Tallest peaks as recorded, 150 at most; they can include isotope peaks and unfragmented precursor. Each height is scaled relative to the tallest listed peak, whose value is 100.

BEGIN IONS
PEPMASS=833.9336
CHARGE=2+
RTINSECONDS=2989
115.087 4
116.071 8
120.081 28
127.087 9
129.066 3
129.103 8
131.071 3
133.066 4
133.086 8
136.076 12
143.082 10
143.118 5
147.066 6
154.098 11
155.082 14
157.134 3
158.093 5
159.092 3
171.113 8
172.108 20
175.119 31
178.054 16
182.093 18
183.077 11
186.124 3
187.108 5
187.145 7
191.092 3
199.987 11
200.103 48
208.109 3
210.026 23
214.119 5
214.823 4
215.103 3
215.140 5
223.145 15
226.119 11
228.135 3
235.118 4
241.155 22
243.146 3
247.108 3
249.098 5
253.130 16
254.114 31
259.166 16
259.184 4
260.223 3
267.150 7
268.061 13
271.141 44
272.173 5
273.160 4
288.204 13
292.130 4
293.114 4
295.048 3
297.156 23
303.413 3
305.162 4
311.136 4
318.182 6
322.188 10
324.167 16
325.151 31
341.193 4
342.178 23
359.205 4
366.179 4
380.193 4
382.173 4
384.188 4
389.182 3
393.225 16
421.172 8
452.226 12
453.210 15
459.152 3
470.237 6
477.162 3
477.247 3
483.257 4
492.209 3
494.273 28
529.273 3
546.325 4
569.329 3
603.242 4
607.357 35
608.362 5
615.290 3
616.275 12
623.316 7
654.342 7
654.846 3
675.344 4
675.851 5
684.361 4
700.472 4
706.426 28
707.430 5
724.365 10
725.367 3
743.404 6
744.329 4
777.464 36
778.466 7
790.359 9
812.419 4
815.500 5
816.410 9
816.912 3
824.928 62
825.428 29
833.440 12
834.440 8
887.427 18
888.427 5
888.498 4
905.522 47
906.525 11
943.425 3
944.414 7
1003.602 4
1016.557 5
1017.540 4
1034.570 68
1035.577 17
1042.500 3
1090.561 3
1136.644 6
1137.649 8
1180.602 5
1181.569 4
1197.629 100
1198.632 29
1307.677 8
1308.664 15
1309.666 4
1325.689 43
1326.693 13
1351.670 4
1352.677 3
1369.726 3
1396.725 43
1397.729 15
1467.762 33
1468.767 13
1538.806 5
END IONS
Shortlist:
#1 QAAAQYEQAVLTAFR, confident, 99%
Mods: none
Chemical formula: C74H115N21O23
Monoisotopic mass: 1665.8475 Da
Share of listed intensity explained: 70%
Cleavages seen: 14 of 14
From protein: Outer membrane protein OprM (oprM, A0A0S4KS28)
Protein's organism: Candidatus Nitrospira
Residues the ladder does not order: none
Identified fragments:
1197.629  y10
1034.570  y9
824.928  precursor-H2O^2+
200.103  b2
905.522  y8
271.141  b3
1325.689  y11
1396.725  y12
777.464  y7
607.357  y5
1467.762  y13
325.151  b4-NH3
175.119  y1
254.114  b3-NH3
825.428  precursor-H2O^2+ iso1
1198.632  y10 iso1
494.273  y4
706.426  y6
120.081  F immonium
342.178  b4
172.108  a2
182.093  b2-H2O
1035.577  y9 iso1
324.167  b4-H2O
253.130  b3-H2O
393.225  y3
1397.729  y12 iso1
1308.664  y11-NH3
453.210  b5-NH3
1468.767  y13 iso1
1326.693  y11 iso1
452.226  b5-H2O
136.076  Y immonium
616.275  b6-NH3
183.077  b2-NH3
906.525  y8 iso1
322.188  y2
143.082  internal AA
171.113  internal AV
1307.677  y11-H2O
421.172  internal QYE
778.466  y7 iso1
654.342  y11-H2O^2+
944.414  b9-NH3
187.145  internal LT-CO
470.237  b5
214.119  internal AAA
1180.602  y10-NH3
215.140  internal LT
158.093  y1-NH3
1016.557  y9-H2O
1538.806  y14
143.118  internal AV-CO
707.430  y6 iso1
608.362  y5 iso1
1017.540  y9-NH3
888.498  y8-NH3
1309.666  y11-NH3 iso1
744.329  b7-H2O
293.114  internal YE
292.130  internal QY
115.087  internal AA-CO
305.162  y2-NH3
615.290  b6-H2O
243.146  a3
943.425  b9-H2O
492.209  internal AQYE
1042.500  b10-H2O
477.247  y4-NH3
654.846  y11-H2O^2+ iso1

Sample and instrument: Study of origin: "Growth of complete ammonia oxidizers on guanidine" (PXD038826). Sample from Candidatus Nitrospira inopinata. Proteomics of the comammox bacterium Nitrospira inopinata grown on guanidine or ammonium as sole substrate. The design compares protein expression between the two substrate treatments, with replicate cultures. The peptides come from proteins digested with trypsin. Data were collected with HCD fragmentation on Q Exactive HF.